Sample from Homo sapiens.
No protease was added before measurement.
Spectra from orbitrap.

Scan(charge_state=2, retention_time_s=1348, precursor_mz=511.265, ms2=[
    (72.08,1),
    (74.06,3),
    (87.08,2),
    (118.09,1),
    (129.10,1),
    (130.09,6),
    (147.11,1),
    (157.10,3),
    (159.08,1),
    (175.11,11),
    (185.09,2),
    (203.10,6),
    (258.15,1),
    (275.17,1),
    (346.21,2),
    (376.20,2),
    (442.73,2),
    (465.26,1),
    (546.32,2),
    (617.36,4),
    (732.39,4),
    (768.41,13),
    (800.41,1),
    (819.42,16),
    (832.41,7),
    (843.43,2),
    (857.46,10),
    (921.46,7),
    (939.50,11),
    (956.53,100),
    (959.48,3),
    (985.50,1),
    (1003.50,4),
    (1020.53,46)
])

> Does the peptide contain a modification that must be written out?
No, nothing to report.

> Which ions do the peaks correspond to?
a1 (74.06), y1-H2O (129.10), y1-NH3 (130.09), y1 (147.11), a2 (175.11), b2-H2O (185.09), b2 (203.10), y2-NH3 (258.15), y2 (275.17), y3 (346.21), y5 (546.32), y6 (617.36), y7 (732.39), y8 (819.42)

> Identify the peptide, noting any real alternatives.
TTSDASLAQK, 0.99

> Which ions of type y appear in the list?
y1, y2, y3, y5, y6, y7 and y8.

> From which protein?
Retinoic acid-induced protein 1 (RAI1, Q7Z5J4), residues 966 to 975.

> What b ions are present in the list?
b2.

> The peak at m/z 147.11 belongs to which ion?
That peak, m/z 147.11, is y1: the last residue (K), charge 1+.